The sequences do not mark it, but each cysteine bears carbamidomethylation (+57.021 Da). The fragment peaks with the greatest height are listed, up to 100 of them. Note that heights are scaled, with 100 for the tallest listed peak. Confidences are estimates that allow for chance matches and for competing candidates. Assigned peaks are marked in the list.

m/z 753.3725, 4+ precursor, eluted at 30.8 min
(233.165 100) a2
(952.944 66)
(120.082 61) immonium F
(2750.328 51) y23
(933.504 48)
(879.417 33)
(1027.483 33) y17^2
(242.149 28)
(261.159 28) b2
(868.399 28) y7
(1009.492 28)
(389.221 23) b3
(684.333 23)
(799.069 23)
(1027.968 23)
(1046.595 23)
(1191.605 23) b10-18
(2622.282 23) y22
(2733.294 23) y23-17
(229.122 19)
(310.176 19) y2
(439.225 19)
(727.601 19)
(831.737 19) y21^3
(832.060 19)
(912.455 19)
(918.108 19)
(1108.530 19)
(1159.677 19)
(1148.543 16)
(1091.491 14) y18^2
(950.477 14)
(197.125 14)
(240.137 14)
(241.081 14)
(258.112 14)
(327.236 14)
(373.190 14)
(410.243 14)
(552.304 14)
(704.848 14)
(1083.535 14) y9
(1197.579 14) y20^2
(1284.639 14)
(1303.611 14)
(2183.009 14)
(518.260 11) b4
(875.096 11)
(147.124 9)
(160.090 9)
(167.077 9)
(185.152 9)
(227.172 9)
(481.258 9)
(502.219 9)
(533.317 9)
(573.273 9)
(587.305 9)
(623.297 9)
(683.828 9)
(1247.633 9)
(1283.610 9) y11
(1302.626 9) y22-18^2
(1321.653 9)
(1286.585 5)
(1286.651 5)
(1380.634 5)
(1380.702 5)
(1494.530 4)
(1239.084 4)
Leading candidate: FIQEVVIQHDLEEFEASKETAEQYK
Est. probability: 0.90
Modifications: none | Calculated monoisotopic mass: 3009.4607 Da | Mass error: +0.0 ppm | Cleavages seen: 10 of 24 | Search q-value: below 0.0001

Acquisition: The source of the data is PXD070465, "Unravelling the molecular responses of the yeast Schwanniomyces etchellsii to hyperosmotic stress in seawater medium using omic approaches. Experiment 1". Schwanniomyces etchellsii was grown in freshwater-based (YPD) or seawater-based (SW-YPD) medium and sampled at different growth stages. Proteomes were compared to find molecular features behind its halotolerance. Conditions of this sample: organism: Schwanniomyces etchellsii; strain: CECT 11406; material: yeast cells. The protease here was trypsin. Instrument | TripleTOF 6600+.